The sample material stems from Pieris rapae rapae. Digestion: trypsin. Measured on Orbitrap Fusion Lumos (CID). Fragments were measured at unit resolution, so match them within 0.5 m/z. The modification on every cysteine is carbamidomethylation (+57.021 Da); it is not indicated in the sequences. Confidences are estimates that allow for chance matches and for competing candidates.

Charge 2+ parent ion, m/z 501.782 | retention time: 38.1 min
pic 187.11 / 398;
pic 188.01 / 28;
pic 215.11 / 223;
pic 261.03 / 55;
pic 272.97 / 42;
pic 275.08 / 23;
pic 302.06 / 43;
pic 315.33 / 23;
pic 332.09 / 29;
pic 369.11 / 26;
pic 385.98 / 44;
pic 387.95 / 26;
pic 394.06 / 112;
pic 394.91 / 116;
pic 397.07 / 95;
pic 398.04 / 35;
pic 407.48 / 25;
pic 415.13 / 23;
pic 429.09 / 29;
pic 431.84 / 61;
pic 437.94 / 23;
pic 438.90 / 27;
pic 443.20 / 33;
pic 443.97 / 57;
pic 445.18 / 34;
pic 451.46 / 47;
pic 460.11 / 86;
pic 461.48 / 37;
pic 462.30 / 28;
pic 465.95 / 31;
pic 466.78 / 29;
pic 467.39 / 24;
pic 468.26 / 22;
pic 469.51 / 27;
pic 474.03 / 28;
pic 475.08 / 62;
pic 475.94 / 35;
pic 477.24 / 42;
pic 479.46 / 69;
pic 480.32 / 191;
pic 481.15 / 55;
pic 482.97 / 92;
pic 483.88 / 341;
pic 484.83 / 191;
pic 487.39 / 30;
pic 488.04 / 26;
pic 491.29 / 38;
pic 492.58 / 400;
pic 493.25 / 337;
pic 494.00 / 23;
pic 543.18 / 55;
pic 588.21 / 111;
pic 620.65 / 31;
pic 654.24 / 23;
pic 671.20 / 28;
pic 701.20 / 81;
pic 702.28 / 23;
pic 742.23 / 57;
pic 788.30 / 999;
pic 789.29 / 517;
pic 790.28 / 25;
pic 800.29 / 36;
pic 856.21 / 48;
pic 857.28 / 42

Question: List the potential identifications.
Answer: TISLQQANK (confidence 99%)

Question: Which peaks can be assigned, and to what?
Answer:
  788.30 y7
  789.29 y7 M+1
  492.58 p-H2O++
  187.11 a2
  215.11 b2
  394.91 y7++
  588.21 y5
  397.07 b4-H2O
  460.11 y4
  701.20 y6
  742.23 b7
  543.18 b5
  261.03 y2
  302.06 b3
  398.04 b4-H2O M+1
  332.09 y3
  671.20 b6
  702.28 y6 M+1
  654.24 b6-NH3
  415.13 b4

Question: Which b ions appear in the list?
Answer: b2, b3, b4, b5, b6 and b7.

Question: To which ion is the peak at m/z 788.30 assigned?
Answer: The signal at m/z 788.30 is annotated y7: the last 7 residues (SLQQANK), charge 1+.

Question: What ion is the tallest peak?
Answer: m/z: 788.30 | Ion: y7 | Description: the last 7 residues (SLQQANK), charge 1+

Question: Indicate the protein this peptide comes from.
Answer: Vacuolar proton pump subunit B (PIBRA_LOCUS12761, A0A9P0TWS5, Pieris brassicae), residues 4 to 12.